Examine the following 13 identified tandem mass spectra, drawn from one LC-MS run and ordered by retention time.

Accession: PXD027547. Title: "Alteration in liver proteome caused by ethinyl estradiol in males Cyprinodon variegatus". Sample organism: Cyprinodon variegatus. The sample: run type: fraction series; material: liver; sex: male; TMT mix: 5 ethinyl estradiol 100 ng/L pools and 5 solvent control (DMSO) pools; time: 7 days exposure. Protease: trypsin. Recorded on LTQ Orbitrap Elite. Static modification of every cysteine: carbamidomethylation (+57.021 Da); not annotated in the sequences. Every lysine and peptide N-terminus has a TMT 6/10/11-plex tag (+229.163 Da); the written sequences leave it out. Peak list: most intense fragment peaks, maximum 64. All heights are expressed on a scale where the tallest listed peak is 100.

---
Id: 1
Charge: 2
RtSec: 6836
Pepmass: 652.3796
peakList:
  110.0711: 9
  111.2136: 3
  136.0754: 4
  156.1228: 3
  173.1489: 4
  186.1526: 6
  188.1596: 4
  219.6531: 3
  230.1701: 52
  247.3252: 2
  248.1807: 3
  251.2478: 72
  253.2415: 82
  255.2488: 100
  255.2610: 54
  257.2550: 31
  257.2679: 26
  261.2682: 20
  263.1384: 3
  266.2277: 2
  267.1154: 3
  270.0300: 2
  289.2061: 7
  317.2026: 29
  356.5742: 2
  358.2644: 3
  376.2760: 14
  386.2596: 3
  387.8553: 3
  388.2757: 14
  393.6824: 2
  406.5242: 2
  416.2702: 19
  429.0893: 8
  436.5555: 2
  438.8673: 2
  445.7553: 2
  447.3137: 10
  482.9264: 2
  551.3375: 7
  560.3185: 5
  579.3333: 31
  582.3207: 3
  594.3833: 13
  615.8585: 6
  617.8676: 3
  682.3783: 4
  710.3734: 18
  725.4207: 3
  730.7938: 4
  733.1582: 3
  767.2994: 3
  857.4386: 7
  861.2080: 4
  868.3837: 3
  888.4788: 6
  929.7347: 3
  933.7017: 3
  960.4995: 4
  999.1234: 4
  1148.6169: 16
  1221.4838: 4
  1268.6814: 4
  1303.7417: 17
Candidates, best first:
1. SVYMFAK (99%)
Cleavages seen: 6 of 6
Observed mass: 1302.745 Da
Residues the ladder does not order: none
Interpreted peaks: 136.08 = immonium Y, 230.17 = cleaved tag, 289.21 = a1, 317.20 = b1, 358.26 = y1-H2O, 376.28 = y1, 388.28 = a2, 416.27 = b2, 447.31 = y2, 551.34 = a3, 579.33 = b3, 594.38 = y3, 682.38 = a4, 710.37 = b4, 725.42 = y4, 857.44 = b5, 888.48 = y5, 1303.74 = precursor

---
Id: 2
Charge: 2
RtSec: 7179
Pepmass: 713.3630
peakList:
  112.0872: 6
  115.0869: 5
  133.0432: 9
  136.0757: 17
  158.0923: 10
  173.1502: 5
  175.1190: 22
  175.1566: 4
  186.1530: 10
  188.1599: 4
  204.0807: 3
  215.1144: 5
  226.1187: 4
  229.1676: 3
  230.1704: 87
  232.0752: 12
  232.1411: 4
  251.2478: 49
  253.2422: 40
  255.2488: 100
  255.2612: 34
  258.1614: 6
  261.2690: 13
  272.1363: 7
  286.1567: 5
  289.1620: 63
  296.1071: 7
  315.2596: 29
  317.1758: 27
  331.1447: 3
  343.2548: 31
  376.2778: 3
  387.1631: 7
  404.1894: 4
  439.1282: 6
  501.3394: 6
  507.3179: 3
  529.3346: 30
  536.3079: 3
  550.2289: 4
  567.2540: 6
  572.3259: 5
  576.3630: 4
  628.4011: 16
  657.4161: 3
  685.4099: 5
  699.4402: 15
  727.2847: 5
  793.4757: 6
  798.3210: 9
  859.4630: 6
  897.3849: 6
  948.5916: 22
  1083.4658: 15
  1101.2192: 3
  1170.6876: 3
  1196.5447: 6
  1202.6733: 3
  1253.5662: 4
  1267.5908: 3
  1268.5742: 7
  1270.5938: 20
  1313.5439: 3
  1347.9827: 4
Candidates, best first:
1. LWVACYDGGR (99%)
Cleavages seen: 9 of 9
Observed mass: 1424.711 Da
Residues the ladder does not order: none
Interpreted peaks: 112.09 = immonium R-NH3, 133.04 = immonium C(cam), 136.08 = immonium Y, 158.09 = y1-NH3, 175.12 = y1, 215.11 = y2-NH3, 230.17 = cleaved tag, 232.14 = y2, 272.14 = y3-NH3, 289.16 = y3, 315.26 = a1, 331.14 = internal VAC, 343.25 = b1, 387.16 = y4-NH3, 404.19 = y4, 439.13 = internal CYD, 501.34 = a2, 529.33 = b2, 550.23 = y5-NH3, 567.25 = y5, 628.40 = b3, 699.44 = b4, 727.28 = y6, 798.32 = y7, 859.46 = b5, 897.38 = y8, 1083.47 = y9

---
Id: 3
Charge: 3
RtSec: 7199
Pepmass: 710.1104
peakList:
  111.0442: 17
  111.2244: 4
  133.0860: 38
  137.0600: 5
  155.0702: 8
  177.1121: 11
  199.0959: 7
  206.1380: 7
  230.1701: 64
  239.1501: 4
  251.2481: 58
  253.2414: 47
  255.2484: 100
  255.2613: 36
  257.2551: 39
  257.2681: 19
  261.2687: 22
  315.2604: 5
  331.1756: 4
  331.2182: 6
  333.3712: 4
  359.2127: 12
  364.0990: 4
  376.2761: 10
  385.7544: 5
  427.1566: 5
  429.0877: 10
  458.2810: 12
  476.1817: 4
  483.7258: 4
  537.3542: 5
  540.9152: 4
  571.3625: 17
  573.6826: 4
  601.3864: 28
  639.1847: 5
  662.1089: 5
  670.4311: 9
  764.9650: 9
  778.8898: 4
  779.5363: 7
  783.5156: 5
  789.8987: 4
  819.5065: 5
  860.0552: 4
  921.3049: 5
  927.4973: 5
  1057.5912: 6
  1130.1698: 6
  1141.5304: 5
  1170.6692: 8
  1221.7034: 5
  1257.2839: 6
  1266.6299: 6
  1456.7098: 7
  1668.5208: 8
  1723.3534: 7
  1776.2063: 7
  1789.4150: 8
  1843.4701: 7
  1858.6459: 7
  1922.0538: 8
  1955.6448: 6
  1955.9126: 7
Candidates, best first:
1. EVLVLCNLKPQK (90%)
Cleavages seen: 9 of 11
Observed mass: 2127.309 Da
Residues the ladder does not order: C6-N7, P10-Q11
Interpreted peaks: 230.17 = cleaved tag, 331.22 = a1, 359.21 = b1, 376.28 = y1, 458.28 = b2, 571.36 = b3, 601.39 = y3, 670.43 = b4, 783.52 = b5, 1057.59 = b7, 1170.67 = b8

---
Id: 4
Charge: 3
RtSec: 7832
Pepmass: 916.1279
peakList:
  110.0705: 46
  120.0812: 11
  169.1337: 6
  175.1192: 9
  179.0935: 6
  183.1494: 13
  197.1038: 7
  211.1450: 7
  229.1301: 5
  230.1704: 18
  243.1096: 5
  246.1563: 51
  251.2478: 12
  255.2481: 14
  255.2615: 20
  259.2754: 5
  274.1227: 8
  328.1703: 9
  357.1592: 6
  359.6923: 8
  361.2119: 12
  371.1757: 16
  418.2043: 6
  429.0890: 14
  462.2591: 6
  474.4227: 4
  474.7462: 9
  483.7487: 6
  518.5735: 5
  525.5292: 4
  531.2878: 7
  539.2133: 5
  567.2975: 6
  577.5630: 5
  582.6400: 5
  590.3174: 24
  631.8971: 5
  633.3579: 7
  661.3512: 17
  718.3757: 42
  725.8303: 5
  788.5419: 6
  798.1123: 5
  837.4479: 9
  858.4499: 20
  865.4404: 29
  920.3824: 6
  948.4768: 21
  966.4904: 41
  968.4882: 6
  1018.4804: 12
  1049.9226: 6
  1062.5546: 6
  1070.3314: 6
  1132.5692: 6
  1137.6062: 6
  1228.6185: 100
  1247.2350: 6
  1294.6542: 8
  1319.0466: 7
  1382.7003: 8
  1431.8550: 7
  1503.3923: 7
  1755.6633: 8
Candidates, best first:
1. MTQAGFTIAGSSHPICPVMLGDAR (99%)
Cleavages seen: 15 of 23
Observed mass: 2745.362 Da
Residues the ladder does not order: I8-S11, S12-H13, P14-I15, P17-M19, G21-D22
Interpreted peaks: 110.07 = immonium H, 120.08 = immonium F, 175.12 = y1, 183.15 = internal PI-CO, 211.15 = internal PI, 229.13 = y2-NH3, 230.17 = cleaved tag, 246.16 = y2, 274.12 = internal IC, 328.17 = internal PVM, 357.16 = internal CPV, 361.21 = b1, 371.18 = internal PIC, 418.20 = y4, 462.26 = b2, 531.29 = y5, 567.30 = internal PICPV, 590.32 = b3, 633.36 = a4, 661.35 = b4, 718.38 = b5, 837.45 = a6, 858.45 = y8, 865.44 = b6, 948.48 = b7-H2O, 966.49 = b7, 1018.48 = y9, 1062.55 = b8-NH3, 1228.62 = y11, 1294.65 = b11

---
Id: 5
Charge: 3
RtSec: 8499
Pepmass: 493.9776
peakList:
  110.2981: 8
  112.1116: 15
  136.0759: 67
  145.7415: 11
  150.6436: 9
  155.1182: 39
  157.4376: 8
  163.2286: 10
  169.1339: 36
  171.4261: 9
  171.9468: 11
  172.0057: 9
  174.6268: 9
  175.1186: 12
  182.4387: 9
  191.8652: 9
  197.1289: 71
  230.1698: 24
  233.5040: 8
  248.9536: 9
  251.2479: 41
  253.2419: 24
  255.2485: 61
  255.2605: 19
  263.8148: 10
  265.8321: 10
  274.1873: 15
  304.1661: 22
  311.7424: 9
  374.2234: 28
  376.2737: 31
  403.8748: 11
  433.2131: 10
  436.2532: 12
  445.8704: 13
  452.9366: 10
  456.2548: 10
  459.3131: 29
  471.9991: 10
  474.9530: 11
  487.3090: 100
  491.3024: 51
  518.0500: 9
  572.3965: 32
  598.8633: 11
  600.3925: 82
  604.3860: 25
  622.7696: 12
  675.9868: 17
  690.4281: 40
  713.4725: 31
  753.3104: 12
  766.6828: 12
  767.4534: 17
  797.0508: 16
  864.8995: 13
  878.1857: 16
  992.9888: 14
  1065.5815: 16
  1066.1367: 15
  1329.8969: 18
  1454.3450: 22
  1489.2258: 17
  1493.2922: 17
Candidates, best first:
1. GSLIIYLDK (99%)
Cleavages seen: 7 of 8
Observed mass: 1478.911 Da
Residues the ladder does not order: G1-S2
Interpreted peaks: 136.08 = immonium Y, 230.17 = cleaved tag, 374.22 = b2, 376.27 = y1, 459.31 = a3, 487.31 = b3, 491.30 = y2, 572.40 = a4, 600.39 = b4, 604.39 = y3, 713.47 = b5, 767.45 = y4

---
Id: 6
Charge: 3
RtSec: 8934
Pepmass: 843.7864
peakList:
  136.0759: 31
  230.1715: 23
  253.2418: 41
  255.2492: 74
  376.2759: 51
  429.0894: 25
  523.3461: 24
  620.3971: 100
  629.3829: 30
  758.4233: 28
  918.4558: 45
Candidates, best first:
1. NLATECQSSGYSGVLIPFK (90%)
Cleavages seen: 6 of 18
Observed mass: 2528.337 Da
Residues the ladder does not order: N1-T4, Q7-I16
Interpreted peaks: 136.08 = immonium Y, 230.17 = cleaved tag, 376.28 = y1, 523.35 = y2, 620.40 = y3, 629.38 = b4, 758.42 = b5, 918.46 = b6

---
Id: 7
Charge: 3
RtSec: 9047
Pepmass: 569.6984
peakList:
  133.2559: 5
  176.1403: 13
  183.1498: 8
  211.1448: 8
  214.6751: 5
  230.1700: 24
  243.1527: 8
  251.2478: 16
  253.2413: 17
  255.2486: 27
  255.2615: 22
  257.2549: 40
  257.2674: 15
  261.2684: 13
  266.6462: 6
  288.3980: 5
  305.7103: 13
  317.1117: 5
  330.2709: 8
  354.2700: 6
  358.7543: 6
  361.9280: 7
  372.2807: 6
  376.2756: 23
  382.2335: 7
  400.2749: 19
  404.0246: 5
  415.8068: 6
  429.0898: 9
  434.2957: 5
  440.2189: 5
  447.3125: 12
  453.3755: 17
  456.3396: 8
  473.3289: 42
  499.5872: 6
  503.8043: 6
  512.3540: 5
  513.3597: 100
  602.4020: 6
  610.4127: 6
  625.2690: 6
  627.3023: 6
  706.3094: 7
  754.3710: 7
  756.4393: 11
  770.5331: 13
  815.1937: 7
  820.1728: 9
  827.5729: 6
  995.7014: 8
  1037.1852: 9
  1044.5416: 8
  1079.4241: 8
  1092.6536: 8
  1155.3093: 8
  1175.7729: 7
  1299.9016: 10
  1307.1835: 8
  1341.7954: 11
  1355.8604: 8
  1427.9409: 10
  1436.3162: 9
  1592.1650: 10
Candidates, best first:
1. GILPPILAETPK (90%)
Cleavages seen: 5 of 11
Observed mass: 1706.073 Da
Residues the ladder does not order: G1-I2, P5-T10
Interpreted peaks: 230.17 = cleaved tag, 372.28 = a2, 376.28 = y1, 400.27 = b2, 473.33 = y2, 513.36 = b3, 610.41 = b4, 756.44 = y5-H2O

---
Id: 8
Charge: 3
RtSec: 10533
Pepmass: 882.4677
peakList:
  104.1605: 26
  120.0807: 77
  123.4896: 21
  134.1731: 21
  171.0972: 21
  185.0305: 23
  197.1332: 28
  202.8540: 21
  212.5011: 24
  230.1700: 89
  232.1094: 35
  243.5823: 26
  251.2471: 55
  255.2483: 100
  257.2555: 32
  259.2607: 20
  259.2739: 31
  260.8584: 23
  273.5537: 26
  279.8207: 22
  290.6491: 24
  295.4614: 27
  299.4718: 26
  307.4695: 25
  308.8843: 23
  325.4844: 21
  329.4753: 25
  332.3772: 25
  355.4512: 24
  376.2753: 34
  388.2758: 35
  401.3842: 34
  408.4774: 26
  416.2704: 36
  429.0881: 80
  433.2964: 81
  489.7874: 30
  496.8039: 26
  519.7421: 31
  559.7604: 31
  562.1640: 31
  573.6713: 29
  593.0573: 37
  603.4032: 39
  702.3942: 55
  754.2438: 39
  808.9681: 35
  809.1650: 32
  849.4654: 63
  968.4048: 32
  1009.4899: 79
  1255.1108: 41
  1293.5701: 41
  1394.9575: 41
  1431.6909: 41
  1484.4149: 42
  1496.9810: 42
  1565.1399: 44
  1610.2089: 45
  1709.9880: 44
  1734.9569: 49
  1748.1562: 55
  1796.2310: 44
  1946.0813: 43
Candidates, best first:
1. SVTQGFCFNILCVGETGIGK (90%)
Cleavages seen: 7 of 19
Observed mass: 2644.381 Da
Residues the ladder does not order: S1-V2, T3-G5, F8-T16, G17-I18
Interpreted peaks: 120.08 = immonium F, 230.17 = cleaved tag, 376.28 = y1, 388.28 = a2, 416.27 = b2, 433.30 = y2, 603.40 = y4, 702.39 = b5, 849.47 = b6, 1009.49 = b7

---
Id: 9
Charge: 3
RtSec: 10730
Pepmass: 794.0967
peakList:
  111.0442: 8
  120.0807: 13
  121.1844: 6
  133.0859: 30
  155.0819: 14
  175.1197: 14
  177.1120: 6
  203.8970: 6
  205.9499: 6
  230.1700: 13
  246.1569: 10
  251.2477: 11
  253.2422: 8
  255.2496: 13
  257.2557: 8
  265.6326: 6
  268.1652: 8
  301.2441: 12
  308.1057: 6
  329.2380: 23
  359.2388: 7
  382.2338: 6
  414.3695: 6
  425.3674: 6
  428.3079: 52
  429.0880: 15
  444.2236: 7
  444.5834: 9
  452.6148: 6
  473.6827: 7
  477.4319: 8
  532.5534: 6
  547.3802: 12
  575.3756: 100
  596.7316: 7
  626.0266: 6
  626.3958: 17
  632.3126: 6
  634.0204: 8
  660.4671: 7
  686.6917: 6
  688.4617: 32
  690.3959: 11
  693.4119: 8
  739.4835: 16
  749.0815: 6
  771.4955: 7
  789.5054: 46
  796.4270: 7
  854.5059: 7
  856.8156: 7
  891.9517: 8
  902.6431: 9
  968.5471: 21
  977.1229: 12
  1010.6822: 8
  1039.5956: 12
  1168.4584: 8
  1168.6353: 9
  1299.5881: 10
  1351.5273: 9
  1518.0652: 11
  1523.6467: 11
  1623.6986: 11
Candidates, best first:
1. VVFLTNSGTEANDLAM(ox)LIAR (90%)
Cleavages seen: 9 of 19
Observed mass: 2379.268 Da
Residues the ladder does not order: N6-L14, A15-L17
Interpreted peaks: 120.08 = immonium F, 175.12 = y1, 230.17 = cleaved tag, 246.16 = y2, 301.24 = a1, 329.24 = b1, 359.24 = y3, 428.31 = b2, 547.38 = a3, 575.38 = b3, 626.40 = y6-CH4SO, 660.47 = a4, 688.46 = b4, 690.40 = y6, 739.48 = y7-CH4SO, 771.50 = b5-H2O, 789.51 = b5, 854.51 = y8-CH4SO, 968.55 = y9-CH4SO, 1039.60 = y10-CH4SO, 1168.64 = y11-CH4SO

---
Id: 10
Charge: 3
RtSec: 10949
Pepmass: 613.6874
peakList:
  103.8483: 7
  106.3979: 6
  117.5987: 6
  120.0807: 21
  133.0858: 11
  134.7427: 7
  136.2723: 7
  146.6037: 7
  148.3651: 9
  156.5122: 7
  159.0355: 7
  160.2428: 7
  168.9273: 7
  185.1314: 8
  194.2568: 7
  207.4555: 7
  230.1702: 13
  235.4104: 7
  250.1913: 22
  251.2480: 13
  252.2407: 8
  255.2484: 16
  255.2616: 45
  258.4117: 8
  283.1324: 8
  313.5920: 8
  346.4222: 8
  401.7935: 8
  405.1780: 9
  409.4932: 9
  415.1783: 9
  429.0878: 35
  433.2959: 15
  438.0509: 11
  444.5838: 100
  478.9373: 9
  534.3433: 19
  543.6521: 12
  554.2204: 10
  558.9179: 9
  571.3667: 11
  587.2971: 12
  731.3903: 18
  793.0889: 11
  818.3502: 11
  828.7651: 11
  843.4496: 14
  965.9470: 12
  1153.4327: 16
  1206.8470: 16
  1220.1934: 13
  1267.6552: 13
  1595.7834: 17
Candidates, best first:
1. IIDCLFNTVTGK (90%)
Cleavages seen: 4 of 11
Observed mass: 1838.040 Da
Residues the ladder does not order: I1-D3, L5-V9, G11-K12
Interpreted peaks: 120.08 = immonium F, 230.17 = cleaved tag, 433.30 = y2, 534.34 = y3, 571.37 = b3, 731.39 = b4

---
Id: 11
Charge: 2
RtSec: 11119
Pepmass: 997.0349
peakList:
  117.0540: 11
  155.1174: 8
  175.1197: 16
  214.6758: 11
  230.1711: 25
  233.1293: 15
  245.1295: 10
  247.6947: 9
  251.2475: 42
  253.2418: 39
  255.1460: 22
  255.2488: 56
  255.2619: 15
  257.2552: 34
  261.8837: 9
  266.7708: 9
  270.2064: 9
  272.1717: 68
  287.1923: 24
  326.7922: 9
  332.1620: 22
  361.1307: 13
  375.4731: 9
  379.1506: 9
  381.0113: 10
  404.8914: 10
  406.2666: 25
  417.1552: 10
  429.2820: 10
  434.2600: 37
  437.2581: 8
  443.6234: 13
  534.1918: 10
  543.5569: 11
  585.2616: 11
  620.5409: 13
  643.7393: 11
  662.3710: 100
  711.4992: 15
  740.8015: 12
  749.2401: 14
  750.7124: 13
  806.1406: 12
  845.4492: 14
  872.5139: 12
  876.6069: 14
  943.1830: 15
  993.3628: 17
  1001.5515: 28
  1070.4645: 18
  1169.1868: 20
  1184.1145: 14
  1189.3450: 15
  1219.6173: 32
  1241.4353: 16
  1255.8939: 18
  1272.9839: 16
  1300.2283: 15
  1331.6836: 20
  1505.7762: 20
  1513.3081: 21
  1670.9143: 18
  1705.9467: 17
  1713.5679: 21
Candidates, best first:
1. GFIDLPEFPYALEPR (99%)
Cleavages seen: 8 of 14
Observed mass: 1992.055 Da
Residues the ladder does not order: I3-D4, L5-P6, P9-E13
Interpreted peaks: 175.12 = y1, 230.17 = cleaved tag, 255.15 = y2-NH3, 272.17 = y2, 287.19 = b1, 332.16 = internal PYA, 406.27 = a2, 434.26 = b2, 662.37 = b4, 845.45 = y7, 872.51 = b6, 1001.55 = b7, 1331.68 = y11

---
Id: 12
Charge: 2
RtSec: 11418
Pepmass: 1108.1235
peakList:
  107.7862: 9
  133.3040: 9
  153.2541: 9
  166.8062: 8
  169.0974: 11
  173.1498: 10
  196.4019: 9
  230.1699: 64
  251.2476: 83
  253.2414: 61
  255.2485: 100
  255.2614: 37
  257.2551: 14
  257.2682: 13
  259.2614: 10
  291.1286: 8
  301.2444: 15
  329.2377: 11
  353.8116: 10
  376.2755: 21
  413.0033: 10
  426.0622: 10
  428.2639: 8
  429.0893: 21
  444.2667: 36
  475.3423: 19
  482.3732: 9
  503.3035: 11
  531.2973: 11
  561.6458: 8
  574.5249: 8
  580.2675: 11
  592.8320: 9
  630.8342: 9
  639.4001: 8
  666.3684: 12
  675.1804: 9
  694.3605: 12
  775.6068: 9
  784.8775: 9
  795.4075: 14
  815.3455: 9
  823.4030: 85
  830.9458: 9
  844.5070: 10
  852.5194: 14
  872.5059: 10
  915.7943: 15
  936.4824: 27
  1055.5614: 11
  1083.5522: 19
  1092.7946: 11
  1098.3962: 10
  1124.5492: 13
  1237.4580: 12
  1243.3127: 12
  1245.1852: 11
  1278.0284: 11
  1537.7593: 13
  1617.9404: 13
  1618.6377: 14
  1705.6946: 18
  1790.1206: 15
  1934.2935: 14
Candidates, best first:
1. VDSYELFPAIFQTVK (99%)
Cleavages seen: 9 of 14
Observed mass: 2214.232 Da
Residues the ladder does not order: P8-T13
Interpreted peaks: 230.17 = cleaved tag, 301.24 = a1, 329.24 = b1, 376.28 = y1, 444.27 = b2, 475.34 = y2, 503.30 = a3, 531.30 = b3, 666.37 = a4, 694.36 = b4, 795.41 = a5, 823.40 = b5, 936.48 = b6, 1055.56 = a7, 1083.55 = b7

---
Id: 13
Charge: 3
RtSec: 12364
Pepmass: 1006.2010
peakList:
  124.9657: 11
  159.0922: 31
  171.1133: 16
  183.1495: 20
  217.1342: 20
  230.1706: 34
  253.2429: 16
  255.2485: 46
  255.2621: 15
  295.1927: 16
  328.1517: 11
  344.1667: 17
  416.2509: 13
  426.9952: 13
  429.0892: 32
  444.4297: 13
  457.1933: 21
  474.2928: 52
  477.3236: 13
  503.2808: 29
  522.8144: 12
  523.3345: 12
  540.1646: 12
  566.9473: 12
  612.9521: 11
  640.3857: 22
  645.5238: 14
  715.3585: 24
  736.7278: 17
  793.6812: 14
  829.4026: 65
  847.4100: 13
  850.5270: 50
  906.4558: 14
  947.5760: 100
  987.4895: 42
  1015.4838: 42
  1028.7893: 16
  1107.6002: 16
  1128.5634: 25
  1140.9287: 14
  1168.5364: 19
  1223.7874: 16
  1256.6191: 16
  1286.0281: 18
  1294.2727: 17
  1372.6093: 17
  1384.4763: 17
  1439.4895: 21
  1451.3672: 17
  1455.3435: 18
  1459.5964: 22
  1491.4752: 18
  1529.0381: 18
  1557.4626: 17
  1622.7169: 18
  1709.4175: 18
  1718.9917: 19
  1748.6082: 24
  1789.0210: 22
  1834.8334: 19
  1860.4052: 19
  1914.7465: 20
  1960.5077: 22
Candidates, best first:
1. WSPDNWLQPTEELPFPPLYTK (99%)
Cleavages seen: 11 of 20
Observed mass: 3015.581 Da
Residues the ladder does not order: P3-D4, P9-F15, P17-L18, T20-K21
Interpreted peaks: 159.09 = immonium W, 230.17 = cleaved tag, 328.15 = internal PTE, 416.25 = b1, 457.19 = internal PTEE, 474.29 = y6++, 477.32 = y2, 503.28 = b2, 640.39 = y3, 715.36 = b4, 829.40 = b5, 850.53 = y5, 947.58 = y6, 987.49 = a6, 1015.48 = b6, 1128.56 = b7, 1256.62 = b8